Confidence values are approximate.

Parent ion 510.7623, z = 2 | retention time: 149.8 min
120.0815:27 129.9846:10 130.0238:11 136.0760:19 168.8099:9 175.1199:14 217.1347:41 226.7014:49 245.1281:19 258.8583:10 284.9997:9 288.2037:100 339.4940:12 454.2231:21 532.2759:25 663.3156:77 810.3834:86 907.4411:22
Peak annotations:
y1+ +R 175.1199
y2+ +L 288.2037
y4+ +ED 532.2759
y5+ +M 663.3156
y6+ +F 810.3834
y7+ +P 907.4411
y7++ 454.2231
int PF-CO 217.1347
int PF 245.1281
immonium F 120.0815
Proposed sequence: LPFMEDLR
Chance of being right: 0.99
Not ruled out: none close
Precursor mass error: -0.9 ppm | Cleavages seen: 6 of 7 | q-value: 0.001 | Protein match: X-ray repair cross-complementing protein 5 (XRCC5, P13010) | Location: 424-431 | Neutral mass: 1019.510 Da | Termini: one end was not made by the enzyme

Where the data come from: The biological source of the sample is Homo sapiens. Sample details: strain: HEK293T; material: nuclear extract; extract: pull-down with biotinylated G4-containing core promoter DNA; treatment: vehicle (DMSO). Proteolysis was carried out with trypsin. Acquisition: HCD on Orbitrap Exploris 480.